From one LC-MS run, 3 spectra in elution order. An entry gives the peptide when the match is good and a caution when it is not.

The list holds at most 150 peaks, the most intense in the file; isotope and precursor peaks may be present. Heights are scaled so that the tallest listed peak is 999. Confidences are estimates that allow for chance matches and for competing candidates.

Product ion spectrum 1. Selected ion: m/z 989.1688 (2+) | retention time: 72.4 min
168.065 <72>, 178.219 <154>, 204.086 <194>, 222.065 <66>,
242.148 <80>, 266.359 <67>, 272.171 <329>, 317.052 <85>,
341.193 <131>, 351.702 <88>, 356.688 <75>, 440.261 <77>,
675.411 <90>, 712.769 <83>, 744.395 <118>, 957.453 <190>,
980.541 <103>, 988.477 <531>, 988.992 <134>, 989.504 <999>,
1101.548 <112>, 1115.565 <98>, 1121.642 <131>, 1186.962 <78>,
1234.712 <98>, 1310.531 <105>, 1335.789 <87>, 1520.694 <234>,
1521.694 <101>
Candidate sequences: no peptide assigned

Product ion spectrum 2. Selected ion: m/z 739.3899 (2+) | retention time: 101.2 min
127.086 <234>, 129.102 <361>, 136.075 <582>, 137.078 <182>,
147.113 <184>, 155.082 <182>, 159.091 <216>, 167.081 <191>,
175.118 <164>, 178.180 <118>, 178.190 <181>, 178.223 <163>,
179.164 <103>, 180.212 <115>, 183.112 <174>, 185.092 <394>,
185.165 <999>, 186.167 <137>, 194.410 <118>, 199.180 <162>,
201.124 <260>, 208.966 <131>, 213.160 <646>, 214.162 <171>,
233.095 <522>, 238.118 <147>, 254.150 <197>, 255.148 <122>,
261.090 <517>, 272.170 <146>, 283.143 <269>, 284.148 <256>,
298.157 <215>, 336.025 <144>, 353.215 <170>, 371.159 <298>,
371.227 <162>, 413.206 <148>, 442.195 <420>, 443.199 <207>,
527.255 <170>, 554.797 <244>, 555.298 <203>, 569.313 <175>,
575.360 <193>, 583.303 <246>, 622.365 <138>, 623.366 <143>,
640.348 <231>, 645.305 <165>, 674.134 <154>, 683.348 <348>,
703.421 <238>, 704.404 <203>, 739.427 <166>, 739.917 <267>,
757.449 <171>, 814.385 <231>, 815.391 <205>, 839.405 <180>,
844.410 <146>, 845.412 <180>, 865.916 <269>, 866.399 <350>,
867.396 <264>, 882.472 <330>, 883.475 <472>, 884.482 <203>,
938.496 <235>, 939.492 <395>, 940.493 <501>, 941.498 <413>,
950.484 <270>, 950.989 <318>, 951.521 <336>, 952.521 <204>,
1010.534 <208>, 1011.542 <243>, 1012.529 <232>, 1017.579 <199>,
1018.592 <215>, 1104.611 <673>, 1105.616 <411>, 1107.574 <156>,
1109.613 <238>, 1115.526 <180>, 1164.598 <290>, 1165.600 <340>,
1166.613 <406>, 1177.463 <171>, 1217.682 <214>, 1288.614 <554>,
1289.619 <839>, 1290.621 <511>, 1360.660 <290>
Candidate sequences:
1) EMISSNIQAMIIK	0.90
Explained peaks: y10 1104.611, a2 233.095, b2 261.090, y10 iso1 1105.616, y1-H2O 129.102, y6 703.421, y11 1217.682, y9 1017.579, y5 575.360, y1 147.113

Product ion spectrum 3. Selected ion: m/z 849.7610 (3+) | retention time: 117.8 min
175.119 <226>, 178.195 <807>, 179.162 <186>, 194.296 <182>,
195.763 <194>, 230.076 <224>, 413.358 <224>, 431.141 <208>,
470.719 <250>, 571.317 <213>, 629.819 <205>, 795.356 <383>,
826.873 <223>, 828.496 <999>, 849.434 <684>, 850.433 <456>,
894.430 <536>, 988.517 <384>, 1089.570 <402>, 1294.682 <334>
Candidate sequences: unassigned

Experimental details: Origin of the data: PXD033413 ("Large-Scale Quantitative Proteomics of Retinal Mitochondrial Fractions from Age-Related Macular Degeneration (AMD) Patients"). Origin (species): Homo sapiens. Sample details: material: retinal pigment epithelium, organelle-enriched fraction; clinical group: early AMD (Minnesota Grading System stage 2). Digestion enzyme: trypsin. The spectra were recorded on Orbitrap Fusion Lumos.